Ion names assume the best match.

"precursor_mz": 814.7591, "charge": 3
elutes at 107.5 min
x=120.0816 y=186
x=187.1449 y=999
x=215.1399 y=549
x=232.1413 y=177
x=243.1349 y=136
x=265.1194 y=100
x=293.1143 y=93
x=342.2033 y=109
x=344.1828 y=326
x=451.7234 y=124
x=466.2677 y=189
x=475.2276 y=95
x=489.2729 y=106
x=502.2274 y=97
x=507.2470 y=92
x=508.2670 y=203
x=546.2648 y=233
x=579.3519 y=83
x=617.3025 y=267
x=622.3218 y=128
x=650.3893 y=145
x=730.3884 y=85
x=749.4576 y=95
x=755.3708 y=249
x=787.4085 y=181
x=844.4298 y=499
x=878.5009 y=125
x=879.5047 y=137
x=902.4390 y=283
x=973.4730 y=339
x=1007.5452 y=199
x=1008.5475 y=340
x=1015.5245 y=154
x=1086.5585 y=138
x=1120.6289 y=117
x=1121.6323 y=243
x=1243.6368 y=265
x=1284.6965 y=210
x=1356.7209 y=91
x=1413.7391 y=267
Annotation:
y2 232.1413
y4 475.2276
y5 546.2648
y6 617.3025
y7 730.3884
y8 787.4085
y9 844.4298
y10 973.4730
y11 1086.5585
b4 502.2274
b7 755.3708
b8 902.4390
b8(2+) 451.7234
b9 1015.5245
b9(2+) 508.2670
b11 1243.6368
b11(2+) 622.3218
b12 1356.7209
y5-NH3(2+) 265.1194
internal-LE-CO 215.1399
internal-LE 243.1349
internal-ILD 342.2033
internal-FILD 489.2729
Imm-F 120.0816
Candidate: RTDEPGVFILDLLEGGLAAQDGR
ID confidence: firm
Chemical formula: C106H172N30O36
Theoretical neutral mass: 2441.2551 Da
Error: +0.2 ppm
Bonds covered: 14 of 22
Source protein: Ligand of Numb protein X 2 (LNX2, Q8N448)
Protein positions: 358-380
Precursor neutral mass: 2441.255 Da

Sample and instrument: The origin of the sample is Homo sapiens. Experimental condition: material: bladder tissue; method: LC-MS/MS, Q Exactive HF. Enzyme used for proteolysis: trypsin. Fragmented using HCD.